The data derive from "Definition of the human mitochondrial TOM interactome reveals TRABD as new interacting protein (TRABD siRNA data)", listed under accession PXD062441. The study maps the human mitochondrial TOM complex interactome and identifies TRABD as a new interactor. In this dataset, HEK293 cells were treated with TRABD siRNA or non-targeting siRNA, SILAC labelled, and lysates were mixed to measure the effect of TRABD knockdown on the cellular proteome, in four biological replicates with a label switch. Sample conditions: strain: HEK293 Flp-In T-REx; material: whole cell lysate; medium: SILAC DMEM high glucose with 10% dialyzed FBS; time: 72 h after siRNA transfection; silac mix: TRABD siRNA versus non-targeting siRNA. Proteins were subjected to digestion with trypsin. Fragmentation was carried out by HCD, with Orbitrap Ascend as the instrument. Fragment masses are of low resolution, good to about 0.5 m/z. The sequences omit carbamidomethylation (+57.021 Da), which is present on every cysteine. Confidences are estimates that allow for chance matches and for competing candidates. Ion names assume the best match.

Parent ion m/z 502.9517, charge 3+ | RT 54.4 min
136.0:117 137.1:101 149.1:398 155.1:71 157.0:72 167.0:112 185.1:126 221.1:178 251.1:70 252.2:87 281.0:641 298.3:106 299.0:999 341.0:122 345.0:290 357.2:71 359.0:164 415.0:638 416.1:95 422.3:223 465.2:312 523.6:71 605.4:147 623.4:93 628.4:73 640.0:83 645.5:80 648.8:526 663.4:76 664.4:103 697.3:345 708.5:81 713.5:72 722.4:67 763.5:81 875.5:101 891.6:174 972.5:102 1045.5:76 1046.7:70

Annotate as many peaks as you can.
ion	m/z
y1 +K[Label:13C(6)15N(2)]	155.1
y2 +P	252.2
y4 +LG	422.3
y10++	605.4
y11++ +S	648.8
y12++ +P	697.3
y12+++	465.2
b3 +LPS	298.3
b11++	628.4
y11-H2O++	640.0
Y immonium	136.0

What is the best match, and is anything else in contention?
LPSYFVR[Label:13C(6)15N(4)]PDLGPK[Label:13C(6)15N(2)]
Conf.: 0.99